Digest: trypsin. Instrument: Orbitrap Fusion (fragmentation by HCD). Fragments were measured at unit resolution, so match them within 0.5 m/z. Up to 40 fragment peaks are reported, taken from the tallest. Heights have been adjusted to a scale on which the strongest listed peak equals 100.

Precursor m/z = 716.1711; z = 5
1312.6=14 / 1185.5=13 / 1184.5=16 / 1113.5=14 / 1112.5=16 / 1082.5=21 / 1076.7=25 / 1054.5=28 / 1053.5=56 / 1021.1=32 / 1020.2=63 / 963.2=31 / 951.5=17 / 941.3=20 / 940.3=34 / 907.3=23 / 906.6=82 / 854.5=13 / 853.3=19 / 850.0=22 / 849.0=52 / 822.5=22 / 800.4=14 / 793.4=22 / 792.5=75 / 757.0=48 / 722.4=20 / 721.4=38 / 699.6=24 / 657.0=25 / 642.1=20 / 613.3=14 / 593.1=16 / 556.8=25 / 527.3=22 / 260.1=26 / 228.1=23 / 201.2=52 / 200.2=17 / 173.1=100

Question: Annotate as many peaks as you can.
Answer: y6 (721.4), y7 (822.5), y8 (951.5), y9 (1082.5), y12++ (699.6), y13++ (757.0), y14++ (792.5), y15++ (849.0), y16++ (906.6), y17++ (963.2), y18++ (1020.2), y19++ (1076.7), b2 (201.2), b9 (940.3), b10 (1053.5), b10++ (527.3), b11 (1184.5), b11++ (593.1), b12 (1312.6), b12++ (657.0), y2-H2O (200.2), a2 (173.1), y6 M+1 (722.4), b9 M+1 (941.3), b10 M+1 (1054.5), b11 M+1 (1185.5)

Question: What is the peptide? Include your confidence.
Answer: SLIAGHMTEIMQLLNLDLADDSLMETPHRIAK
Est. probability: 0.99